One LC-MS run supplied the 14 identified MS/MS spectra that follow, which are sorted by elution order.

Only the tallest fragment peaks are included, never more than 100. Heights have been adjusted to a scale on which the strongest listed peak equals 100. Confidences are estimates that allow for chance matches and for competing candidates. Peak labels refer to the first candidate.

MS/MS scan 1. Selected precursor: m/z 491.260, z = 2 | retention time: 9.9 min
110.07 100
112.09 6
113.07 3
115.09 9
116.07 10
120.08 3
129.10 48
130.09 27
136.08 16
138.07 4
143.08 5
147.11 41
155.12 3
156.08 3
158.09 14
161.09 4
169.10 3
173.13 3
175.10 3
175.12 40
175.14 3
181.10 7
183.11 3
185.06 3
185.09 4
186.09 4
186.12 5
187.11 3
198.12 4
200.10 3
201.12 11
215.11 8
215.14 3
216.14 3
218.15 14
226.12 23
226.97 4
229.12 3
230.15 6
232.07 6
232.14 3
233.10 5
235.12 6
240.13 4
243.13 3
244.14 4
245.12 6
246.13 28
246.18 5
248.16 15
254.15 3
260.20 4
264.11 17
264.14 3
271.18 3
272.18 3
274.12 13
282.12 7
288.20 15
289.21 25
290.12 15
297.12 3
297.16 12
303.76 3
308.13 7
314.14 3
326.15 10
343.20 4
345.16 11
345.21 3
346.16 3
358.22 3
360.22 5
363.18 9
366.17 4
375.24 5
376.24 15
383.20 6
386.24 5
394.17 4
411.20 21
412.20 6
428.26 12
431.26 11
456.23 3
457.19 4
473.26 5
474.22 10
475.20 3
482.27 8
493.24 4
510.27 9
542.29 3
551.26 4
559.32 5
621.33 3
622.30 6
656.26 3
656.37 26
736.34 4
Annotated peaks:
147.11: y1 +K
246.18: y2 +V
360.22: y3 +N
431.26: y4 +A
559.32: y5 +Q
656.37: y6 +P
326.15: b3 +STH
551.26: b5 +PQ
622.30: b6 +A
736.34: b7 +N
129.10: y1-H2O
130.09: y1-NH3
343.20: y3-NH3
542.29: y5-NH3
308.13: b3-H2O
161.09: a2
297.16: PQA internal
314.14: QAN internal
363.18: HPQ internal
411.20: PQAN internal
510.27: PQANV internal
110.07: imm(H)
Possible sequences:
1) STHPQANVK	99%
Modified residues: none | Explained intensity: 40% | Stretches of unproven order: S1-H3

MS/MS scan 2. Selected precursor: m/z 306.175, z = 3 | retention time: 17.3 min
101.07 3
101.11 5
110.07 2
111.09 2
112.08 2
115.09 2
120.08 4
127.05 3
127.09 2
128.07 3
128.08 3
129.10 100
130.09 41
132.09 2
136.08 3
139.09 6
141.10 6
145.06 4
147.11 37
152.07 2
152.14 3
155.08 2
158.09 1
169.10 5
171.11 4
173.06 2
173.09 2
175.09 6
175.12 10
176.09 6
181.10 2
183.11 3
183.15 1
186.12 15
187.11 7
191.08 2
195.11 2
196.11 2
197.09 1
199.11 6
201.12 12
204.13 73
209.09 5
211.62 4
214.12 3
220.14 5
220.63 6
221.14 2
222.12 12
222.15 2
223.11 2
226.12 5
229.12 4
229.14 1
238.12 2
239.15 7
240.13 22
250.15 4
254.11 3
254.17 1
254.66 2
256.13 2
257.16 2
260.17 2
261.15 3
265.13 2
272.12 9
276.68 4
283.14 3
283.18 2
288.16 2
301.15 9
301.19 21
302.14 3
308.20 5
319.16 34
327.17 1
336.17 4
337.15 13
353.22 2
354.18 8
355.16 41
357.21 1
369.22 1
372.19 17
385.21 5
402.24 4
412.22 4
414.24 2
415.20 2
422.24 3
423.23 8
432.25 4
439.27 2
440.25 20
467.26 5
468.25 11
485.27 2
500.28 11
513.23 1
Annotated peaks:
147.11: y1 +K
204.13: y2 +G
319.16: y3 +D
432.25: y4 +I
257.16: b2 +QK
372.19: b3 +D
485.27: b4 +I
129.10: y1-H2O
130.09: y1-NH3
186.12: y2-H2O
187.11: y2-NH3
301.15: y3-H2O
302.14: y3-NH3
414.24: y4-H2O
239.15: b2-H2O
240.13: b2-NH3
354.18: b3-H2O
355.16: b3-NH3
467.26: b4-H2O
468.25: b4-NH3
101.07: a1
145.06: DG-CO internal
173.06: DG internal
201.12: DI-CO internal
229.12: DI internal
357.21: KDI internal
101.11: imm(K)
Possible sequences:
1) QKDIIDGK	99%
Modified residues: none | Explained intensity: 61% | Stretches of unproven order: Q1-K2

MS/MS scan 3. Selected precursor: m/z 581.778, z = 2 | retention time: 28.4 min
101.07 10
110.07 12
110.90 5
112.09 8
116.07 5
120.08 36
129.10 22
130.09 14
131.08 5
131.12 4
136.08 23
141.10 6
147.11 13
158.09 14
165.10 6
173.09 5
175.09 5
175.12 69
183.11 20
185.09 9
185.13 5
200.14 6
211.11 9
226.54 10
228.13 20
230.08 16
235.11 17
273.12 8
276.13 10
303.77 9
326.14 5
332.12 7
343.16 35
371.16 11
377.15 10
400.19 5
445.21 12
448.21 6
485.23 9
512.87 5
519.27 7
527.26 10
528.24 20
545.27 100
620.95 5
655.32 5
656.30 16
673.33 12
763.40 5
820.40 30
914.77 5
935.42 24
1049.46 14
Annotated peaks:
175.12: y1 +R
448.21: y4 +SAD
545.27: y5 +P
673.33: y6 +Q
820.40: y7 +F
935.42: y8 +D
1049.46: y9 +N
228.13: b2 +IN
343.16: b3 +D
158.09: y1-NH3
273.12: y2-NH3
527.26: y5-H2O
528.24: y5-NH3
655.32: y6-H2O
656.30: y6-NH3
211.11: b2-NH3
326.14: b3-NH3
200.14: a2
185.09: PS internal
230.08: ND internal
276.13: FQ internal
371.16: PSAD internal
377.15: NDF internal
101.07: imm(Q)
112.09: imm(R-NH3)
120.08: imm(F)
Possible sequences:
1) INDFQPSADR	99%
Modified residues: none | Explained intensity: 68% | Stretches of unproven order: S7-D9

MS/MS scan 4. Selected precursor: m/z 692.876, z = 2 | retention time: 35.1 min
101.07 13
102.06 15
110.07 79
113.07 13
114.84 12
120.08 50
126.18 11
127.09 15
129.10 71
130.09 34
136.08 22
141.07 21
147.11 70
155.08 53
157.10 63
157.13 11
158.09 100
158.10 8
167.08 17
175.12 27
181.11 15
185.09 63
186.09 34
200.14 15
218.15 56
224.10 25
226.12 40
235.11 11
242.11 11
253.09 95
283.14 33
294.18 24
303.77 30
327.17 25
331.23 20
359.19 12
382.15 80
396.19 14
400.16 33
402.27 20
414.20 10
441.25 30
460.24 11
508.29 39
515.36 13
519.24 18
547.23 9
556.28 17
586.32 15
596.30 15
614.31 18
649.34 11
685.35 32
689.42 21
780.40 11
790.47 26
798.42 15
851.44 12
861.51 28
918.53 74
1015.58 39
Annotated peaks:
147.11: y1 +K
218.15: y2 +A
331.23: y3 +I
402.27: y4 +A
515.36: y5 +L
689.42: y7 +SS
790.47: y8 +T
861.51: y9 +A
918.53: y10 +G
1015.58: y11 +P
508.29: y11++
186.09: b2 +NA
283.14: b3 +P
129.10: y1-H2O
130.09: y1-NH3
200.14: y2-H2O
158.09: a2
224.10: SPG-H2O internal
226.12: PGA internal
242.11: SPG internal
327.17: PGAT internal
359.19: SSLA internal
414.20: PGATS internal
Possible sequences:
1) NAPSPGATSSLAIAK	99%
Modified residues: none | Explained intensity: 45% | Stretches of unproven order: N1-A2

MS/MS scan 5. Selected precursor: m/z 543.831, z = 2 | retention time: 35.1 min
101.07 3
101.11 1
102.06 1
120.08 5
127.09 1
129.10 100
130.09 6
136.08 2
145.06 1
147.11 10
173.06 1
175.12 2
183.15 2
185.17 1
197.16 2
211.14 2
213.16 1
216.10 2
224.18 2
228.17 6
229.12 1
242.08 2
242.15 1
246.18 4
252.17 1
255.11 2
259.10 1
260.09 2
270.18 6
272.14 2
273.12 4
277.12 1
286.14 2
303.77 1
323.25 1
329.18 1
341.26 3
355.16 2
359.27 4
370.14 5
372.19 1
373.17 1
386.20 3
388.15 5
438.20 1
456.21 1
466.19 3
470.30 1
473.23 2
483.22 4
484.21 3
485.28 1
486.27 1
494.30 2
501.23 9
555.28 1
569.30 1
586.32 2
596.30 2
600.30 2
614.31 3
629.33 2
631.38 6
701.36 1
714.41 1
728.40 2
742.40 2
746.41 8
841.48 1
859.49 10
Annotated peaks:
147.11: y1 +K
246.18: y2 +V
359.27: y3 +L
631.38: y6 +GSQ
746.41: y7 +D
859.49: y8 +L
494.30: y9++ +K
228.17: b2 +VK
341.26: b3 +L
728.40: b7
841.48: b8 +L
129.10: y1-H2O
130.09: y1-NH3
470.30: y4-NH3
211.14: b2-NH3
323.25: b3-H2O
242.08: DGS-H2O internal
255.11: GSQ-H2O internal
260.09: DGS internal
273.12: GSQ internal
286.14: LDG internal
329.18: SQL internal
373.17: LDGS internal
386.20: GSQL internal
388.15: DGSQ internal
101.07: imm(Q)
101.11: imm(K)
Possible sequences:
1) VKLDGSQLVK	99%
Modified residues: none | Explained intensity: 68% | Stretches of unproven order: G5-Q7

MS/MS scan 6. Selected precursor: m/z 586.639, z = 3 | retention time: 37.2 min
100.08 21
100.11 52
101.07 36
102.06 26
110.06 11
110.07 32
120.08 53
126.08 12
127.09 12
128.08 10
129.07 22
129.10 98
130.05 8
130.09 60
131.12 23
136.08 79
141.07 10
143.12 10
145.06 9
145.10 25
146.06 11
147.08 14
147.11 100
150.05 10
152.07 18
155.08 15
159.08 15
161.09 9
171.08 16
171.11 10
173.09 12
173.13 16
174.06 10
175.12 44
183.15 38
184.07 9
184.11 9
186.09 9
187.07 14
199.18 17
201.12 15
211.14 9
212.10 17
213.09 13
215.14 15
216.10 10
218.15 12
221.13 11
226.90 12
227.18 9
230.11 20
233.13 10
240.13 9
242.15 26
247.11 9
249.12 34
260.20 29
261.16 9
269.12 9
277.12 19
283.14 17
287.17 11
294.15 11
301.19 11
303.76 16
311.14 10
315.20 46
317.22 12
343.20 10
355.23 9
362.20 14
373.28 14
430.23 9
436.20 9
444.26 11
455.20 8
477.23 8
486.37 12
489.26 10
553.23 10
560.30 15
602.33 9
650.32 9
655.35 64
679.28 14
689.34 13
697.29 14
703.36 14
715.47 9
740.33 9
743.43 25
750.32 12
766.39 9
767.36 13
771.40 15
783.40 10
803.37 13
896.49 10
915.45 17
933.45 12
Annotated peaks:
147.11: y1 +K
260.20: y2 +I
373.28: y3 +L
486.37: y4 +L
715.47: y6 +TQ
173.09: b2 +AT
553.23: b5 +NEH
277.12: b5++
697.29: b7 +GS
129.10: y1-H2O
130.09: y1-NH3
155.08: b2-H2O
269.12: b3-H2O
679.28: b7-H2O
750.32: b8-H2O
145.10: a2
216.10: GSA internal
343.20: TQL internal
355.23: QLL internal
101.07: imm(Q)
102.06: imm(E)
110.07: imm(H)
Possible sequences:
1) ATNEHGSATSSTQLLIK	99%
Modified residues: none | Explained intensity: 31% | Stretches of unproven order: A1-T2, N3-H5, G6-S7, A8-S11, T12-Q13

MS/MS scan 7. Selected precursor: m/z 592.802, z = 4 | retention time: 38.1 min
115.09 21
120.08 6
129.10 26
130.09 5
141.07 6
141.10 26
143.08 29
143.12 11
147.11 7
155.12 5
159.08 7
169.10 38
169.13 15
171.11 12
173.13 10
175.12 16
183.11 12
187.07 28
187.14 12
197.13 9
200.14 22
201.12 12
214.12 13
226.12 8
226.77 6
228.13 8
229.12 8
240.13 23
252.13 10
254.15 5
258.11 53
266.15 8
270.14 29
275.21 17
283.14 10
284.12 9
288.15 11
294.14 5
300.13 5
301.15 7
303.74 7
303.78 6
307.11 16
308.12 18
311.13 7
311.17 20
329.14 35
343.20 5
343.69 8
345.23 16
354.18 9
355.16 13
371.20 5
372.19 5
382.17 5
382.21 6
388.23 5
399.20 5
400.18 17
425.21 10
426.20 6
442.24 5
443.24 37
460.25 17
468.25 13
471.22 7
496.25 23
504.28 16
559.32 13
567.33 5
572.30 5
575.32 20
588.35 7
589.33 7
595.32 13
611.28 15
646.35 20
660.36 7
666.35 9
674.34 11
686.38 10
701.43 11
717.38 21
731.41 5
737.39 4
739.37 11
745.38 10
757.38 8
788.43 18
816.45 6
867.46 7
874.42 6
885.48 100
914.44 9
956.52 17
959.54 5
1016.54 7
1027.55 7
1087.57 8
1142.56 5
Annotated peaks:
147.11: y1 +K
275.21: y2 +K
504.28: y5 +GGD
575.32: y6 +A
646.35: y7 +A
717.38: y8 +A
788.43: y9 +A
885.48: y10 +P
443.24: y10++
956.52: y11 +A
1027.55: y12 +A
201.12: b2 +LS
288.15: b3 +S
914.44: b11
129.10: y1-H2O
130.09: y1-NH3
867.46: y10-H2O
183.11: b2-H2O
270.14: b3-H2O
173.13: a2
214.12: VGG internal
228.13: GAV internal
240.13: AAP internal
254.15: PVG internal
258.11: AAD internal
301.15: GDK internal
311.17: PVGG internal
329.14: AAAD internal
355.16: DAAP internal
425.21: PVGGGG internal
Possible sequences:
1) LSSMPVGGGGAVAAADAAPAAAAGGDKK	99%
Modified residues: none | Explained intensity: 44% | Stretches of unproven order: L1-S2, M4-A11, V12-D16, G24-D26

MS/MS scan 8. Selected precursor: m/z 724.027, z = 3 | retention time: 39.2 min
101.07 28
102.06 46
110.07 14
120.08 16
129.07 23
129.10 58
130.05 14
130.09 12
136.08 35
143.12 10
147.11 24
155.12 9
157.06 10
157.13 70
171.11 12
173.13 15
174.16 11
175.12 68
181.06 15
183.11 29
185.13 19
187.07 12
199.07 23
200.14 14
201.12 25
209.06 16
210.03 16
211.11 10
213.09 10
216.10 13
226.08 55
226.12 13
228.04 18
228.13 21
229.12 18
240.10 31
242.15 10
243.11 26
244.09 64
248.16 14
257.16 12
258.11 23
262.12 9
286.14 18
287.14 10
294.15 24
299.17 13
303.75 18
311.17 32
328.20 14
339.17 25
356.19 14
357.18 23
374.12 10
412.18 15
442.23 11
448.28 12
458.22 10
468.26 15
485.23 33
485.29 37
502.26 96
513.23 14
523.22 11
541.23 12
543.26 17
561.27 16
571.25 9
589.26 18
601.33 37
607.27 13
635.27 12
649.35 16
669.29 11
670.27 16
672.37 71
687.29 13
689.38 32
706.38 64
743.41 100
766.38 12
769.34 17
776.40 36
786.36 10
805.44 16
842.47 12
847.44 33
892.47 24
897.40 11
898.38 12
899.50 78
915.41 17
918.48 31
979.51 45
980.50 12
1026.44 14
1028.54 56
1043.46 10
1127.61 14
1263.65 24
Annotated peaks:
175.12: y1 +R
502.26: y4 +PTE
601.33: y5 +V
672.37: y6 +A
743.41: y7 +A
842.47: y8 +V
899.50: y9 +G
1028.54: y10 +E
1127.61: y11 +V
687.29: b6
786.36: b7 +V
915.41: b8 +E
1043.46: b9 +Q
287.14: y2-NH3
485.23: y4-NH3
412.18: b4-NH3
541.23: b5-NH3
669.29: b6-H2O
670.27: b6-NH3
769.34: b7-NH3
897.40: b8-H2O
898.38: b8-NH3
1026.44: b9-NH3
513.23: b9-H2O++
101.07: a1
228.13: GVA internal
286.14: VEG internal
339.17: VEQ-H2O internal
357.18: VEQ internal
374.12: DEE internal
102.06: imm(E)
Possible sequences:
1) QGKDEEVEQVEGVAAVPTER	99%
Modified residues: none | Explained intensity: 38% | Stretches of unproven order: Q1-E6, P17-E19
Probably co-isolated: AIGGGLSSVGGGSSTIK/2 at m/z 724.39, with y1 147.11, b2 185.13, b3 242.15, b4 299.17, b5 356.19, y4 448.28, y7 649.35, y8 706.38, y9 805.44, y10 892.47, y11 979.51, y15 1263.65

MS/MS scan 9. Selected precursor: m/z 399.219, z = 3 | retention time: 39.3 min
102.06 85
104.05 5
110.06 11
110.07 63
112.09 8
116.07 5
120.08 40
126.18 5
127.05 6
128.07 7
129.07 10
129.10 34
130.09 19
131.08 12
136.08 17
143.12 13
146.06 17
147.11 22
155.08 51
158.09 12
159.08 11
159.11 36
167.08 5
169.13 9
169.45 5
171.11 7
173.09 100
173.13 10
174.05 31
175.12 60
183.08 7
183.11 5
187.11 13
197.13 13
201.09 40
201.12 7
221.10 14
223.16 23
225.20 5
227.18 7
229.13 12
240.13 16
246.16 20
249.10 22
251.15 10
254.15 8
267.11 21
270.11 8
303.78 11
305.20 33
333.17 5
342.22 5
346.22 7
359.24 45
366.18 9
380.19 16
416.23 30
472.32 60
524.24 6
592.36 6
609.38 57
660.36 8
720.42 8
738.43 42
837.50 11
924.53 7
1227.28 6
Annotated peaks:
175.12: y1 +R
246.16: y2 +A
359.24: y3 +L
472.32: y4 +I
609.38: y5 +H
305.20: y5++
738.43: y6 +E
837.50: y7 +V
924.53: y8 +S
201.09: b2 +AE
158.09: y1-NH3
229.13: y2-NH3
342.22: y3-NH3
592.36: y5-NH3
720.42: y6-H2O
183.08: b2-H2O
173.09: a2
131.08: AS-CO internal
159.08: AS internal
159.11: SV-CO internal
187.11: SV internal
223.16: HI-CO internal
227.18: IL internal
249.10: EH-H2O internal
251.15: HI internal
267.11: EH internal
366.18: VEH internal
380.19: EHI internal
102.06: imm(E)
110.07: imm(H)
112.09: imm(R-NH3)
Possible sequences:
1) AEASVEHILAR	99%
Modified residues: none | Explained intensity: 64% | Stretches of unproven order: A1-E2

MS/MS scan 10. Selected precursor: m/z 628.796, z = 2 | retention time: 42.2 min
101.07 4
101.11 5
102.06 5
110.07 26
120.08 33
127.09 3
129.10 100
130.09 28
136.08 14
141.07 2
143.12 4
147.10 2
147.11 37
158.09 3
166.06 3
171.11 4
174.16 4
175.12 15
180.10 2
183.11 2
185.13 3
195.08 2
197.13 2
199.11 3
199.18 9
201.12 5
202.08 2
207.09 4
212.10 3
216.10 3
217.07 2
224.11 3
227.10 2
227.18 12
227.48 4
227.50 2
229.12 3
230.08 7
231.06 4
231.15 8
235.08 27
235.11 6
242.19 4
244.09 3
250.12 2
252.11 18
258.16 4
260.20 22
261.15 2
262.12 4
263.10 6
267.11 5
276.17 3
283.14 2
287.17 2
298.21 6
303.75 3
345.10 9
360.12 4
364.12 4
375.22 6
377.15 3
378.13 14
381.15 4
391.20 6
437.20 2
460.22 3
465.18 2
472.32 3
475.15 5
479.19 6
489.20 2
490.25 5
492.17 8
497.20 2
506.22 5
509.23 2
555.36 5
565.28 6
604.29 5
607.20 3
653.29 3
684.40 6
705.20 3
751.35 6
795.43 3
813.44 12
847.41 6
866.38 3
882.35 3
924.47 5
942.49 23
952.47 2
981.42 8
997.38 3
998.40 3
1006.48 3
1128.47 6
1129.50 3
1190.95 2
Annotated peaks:
147.11: y1 +K
260.20: y2 +L
375.22: y3 +D
490.25: y4 +D
604.29: y5 +N
751.35: y6 +F
866.38: y7 +D
981.42: y8 +D
1128.47: y9 +F
276.17: b2 +KF
391.20: b3 +D
506.22: b4 +D
653.29: b5 +F
882.35: b7 +ND
997.38: b8 +D
129.10: y1-H2O
130.09: y1-NH3
242.19: y2-H2O
258.16: b2-H2O
489.20: b4-NH3
101.11: a1
345.10: NDD internal
377.15: DFN internal
378.13: FDD internal
492.17: DDFN internal
120.08: imm(F)
Possible sequences:
1) KFDDFNDDLK	99%
Modified residues: none | Explained intensity: 46% | Stretches of unproven order: none

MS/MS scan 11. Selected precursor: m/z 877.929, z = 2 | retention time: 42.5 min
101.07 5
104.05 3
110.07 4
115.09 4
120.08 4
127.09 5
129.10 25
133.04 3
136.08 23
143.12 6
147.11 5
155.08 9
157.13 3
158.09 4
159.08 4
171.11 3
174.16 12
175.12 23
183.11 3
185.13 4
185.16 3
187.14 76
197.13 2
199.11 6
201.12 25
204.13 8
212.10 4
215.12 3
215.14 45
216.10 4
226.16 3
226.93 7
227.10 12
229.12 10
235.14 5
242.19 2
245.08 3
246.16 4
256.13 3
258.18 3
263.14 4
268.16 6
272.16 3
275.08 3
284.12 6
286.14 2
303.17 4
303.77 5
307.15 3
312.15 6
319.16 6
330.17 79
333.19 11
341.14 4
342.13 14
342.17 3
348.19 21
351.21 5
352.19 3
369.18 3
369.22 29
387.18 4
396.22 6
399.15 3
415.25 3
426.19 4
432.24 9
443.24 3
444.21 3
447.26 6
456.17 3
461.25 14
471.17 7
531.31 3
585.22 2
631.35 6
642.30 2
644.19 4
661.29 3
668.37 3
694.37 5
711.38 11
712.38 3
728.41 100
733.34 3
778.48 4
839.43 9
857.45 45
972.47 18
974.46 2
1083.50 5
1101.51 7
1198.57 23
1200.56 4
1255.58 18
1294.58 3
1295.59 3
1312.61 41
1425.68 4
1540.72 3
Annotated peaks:
175.12: y1 +R
246.16: y2 +A
333.19: y3 +S
461.25: y4 +Q
631.35: y6 +GI
728.41: y7 +P
857.45: y8 +E
972.47: y9 +D
1101.51: y10 +E
1198.57: y11 +P
1255.58: y12 +G
1312.61: y13 +G
1425.68: y14 +I
1540.72: y15 +D
215.14: b2 +TL
330.17: b3 +D
158.09: y1-NH3
443.24: y4-H2O
444.21: y4-NH3
711.38: y7-NH3
839.43: y8-H2O
1083.50: y10-H2O
1295.59: y13-NH3
197.13: b2-H2O
312.15: b3-H2O
187.14: a2
127.09: GP-CO internal
143.12: IG-CO internal
155.08: GP internal
159.08: SA internal
171.11: IG internal
199.11: PE-CO internal
201.12: LD-CO internal
212.10: GGP internal
216.10: QS internal
227.10: PE internal
229.12: LD internal
245.08: ED internal
268.16: PGI internal
284.12: GPE internal
341.14: GGPE internal
342.13: PED internal
396.22: PGIQ internal
399.15: GPED internal
471.17: PEDE internal
101.07: imm(Q)
Possible sequences:
1) TLDIGGPEDEPGIQSAR	99%
Modified residues: none | Explained intensity: 70% | Stretches of unproven order: T1-L2, G12-I13

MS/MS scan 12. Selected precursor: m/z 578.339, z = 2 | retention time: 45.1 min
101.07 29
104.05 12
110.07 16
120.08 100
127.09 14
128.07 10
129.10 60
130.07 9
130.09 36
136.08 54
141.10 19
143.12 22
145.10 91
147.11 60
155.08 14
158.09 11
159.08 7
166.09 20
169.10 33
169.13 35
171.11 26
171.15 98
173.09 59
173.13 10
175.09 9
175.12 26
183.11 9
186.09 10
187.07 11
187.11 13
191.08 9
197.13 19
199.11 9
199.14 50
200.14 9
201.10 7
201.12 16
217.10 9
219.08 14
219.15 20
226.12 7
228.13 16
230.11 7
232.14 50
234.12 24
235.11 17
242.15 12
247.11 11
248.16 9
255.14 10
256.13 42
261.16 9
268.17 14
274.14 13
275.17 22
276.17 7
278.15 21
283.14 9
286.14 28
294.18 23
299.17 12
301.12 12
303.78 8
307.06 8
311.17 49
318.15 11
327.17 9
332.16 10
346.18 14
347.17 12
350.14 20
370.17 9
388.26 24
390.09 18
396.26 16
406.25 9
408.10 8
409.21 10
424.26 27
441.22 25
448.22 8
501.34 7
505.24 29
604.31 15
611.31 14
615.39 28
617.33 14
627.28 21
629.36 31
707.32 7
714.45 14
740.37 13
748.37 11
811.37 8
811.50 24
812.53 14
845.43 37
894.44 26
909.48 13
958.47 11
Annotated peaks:
147.11: y1 +K
275.17: y3 +GA
388.26: y4 +L
501.34: y5 +I
615.39: y6 +N
714.45: y7 +V
811.50: y8 +P
406.25: y8++
173.09: b2 +TA
274.14: b3 +T
129.10: y1-H2O
130.09: y1-NH3
200.14: y2-H2O
201.12: y2-NH3
155.08: b2-H2O
256.13: b3-H2O
327.17: b4-H2O
145.10: a2
242.15: LGA internal
268.17: APV internal
311.17: PVN internal
424.26: PVNI internal
Possible sequences:
1) TATAPVNILGAK	99%
Modified residues: none | Explained intensity: 31% | Stretches of unproven order: T1-A2, G10-A11

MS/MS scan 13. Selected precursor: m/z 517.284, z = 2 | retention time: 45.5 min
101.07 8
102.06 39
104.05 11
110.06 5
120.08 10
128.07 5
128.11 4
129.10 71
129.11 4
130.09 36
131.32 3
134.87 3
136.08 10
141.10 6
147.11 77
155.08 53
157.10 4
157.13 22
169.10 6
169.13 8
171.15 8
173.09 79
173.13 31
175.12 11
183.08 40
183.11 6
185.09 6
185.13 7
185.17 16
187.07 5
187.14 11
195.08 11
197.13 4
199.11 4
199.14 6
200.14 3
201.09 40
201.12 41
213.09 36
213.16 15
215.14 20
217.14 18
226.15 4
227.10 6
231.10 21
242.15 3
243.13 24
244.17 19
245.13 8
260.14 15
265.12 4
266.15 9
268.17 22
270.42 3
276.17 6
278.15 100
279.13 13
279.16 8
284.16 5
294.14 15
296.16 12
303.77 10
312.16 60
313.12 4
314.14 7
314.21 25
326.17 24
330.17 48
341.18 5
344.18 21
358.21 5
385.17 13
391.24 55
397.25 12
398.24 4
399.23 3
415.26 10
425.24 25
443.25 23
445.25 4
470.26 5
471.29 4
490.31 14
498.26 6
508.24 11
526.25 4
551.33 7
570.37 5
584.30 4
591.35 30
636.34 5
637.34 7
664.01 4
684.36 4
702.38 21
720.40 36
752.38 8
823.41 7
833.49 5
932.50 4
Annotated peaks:
147.11: y1 +K
278.15: y2 +M
391.24: y3 +I
490.31: y4 +V
591.35: y5 +T
720.40: y6 +E
833.49: y7 +I
201.09: b2 +EA
129.10: y1-H2O
130.09: y1-NH3
260.14: y2-H2O
702.38: y6-H2O
183.08: b2-H2O
296.16: b3-H2O
526.25: b5-H2O
102.06: a1
173.09: a2
312.16: ETV-H2O internal
314.21: TVI internal
326.17: IET-H2O internal
330.17: ETV internal
344.18: IET internal
443.25: IETV internal
445.25: TVIM internal
104.05: imm(M)
Possible sequences:
1) EAIETVIMK	99%
Modified residues: none | Explained intensity: 54% | Stretches of unproven order: E1-A2

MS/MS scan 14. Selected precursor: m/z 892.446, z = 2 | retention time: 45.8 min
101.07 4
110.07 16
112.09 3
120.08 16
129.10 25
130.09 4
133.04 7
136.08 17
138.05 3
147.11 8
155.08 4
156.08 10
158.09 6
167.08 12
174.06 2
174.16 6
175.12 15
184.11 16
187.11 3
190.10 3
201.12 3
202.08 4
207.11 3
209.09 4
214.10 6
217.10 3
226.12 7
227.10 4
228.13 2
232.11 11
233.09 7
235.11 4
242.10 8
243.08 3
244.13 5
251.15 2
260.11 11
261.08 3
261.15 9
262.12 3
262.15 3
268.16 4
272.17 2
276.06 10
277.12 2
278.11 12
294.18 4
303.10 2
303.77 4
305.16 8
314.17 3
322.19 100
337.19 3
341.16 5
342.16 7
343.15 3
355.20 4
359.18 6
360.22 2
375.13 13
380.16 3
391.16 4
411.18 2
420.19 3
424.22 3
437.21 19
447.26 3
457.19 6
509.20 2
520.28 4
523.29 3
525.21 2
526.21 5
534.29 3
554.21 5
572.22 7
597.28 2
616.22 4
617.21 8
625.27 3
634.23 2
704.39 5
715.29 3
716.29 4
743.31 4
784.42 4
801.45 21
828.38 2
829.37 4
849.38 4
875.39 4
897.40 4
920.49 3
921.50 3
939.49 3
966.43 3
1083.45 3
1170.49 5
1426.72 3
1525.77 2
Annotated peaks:
147.11: y1 +K
261.15: y2 +N
360.22: y3 +V
447.26: y4 +S
534.29: y5 +S
704.39: y7 +GL
801.45: y8 +P
260.11: b2 +QM
359.18: b3 +V
634.23: b5 +C[Carbamidomethyl]D
129.10: y1-H2O
130.09: y1-NH3
244.13: y2-NH3
784.42: y8-NH3
920.49: y9-H2O
242.10: b2-H2O
243.08: b2-NH3
616.22: b5-H2O
617.21: b5-NH3
715.29: b6-H2O
828.38: b7-H2O
101.07: a1
232.11: a2
268.16: PGL internal
355.20: PGLS internal
375.13: VC[Carbamidomethyl]D internal
110.07: imm(H)
133.04: imm(C(cam))
921.50: y9-H2O isotope
Possible sequences:
1) QMVC[Carbamidomethyl]DVLHPGLSSVNK	99%
Modified residues: carbamidomethylation on C4 | Explained intensity: 31% | Stretches of unproven order: Q1-M2, C4-D5, V6-H8, G10-L11

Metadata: Sample organism: Drosophila melanogaster. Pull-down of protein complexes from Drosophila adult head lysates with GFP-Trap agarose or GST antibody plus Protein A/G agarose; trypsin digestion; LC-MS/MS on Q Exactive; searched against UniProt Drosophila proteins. Digestion was done with trypsin. MS instrument: Q Exactive | fragmentation: HCD.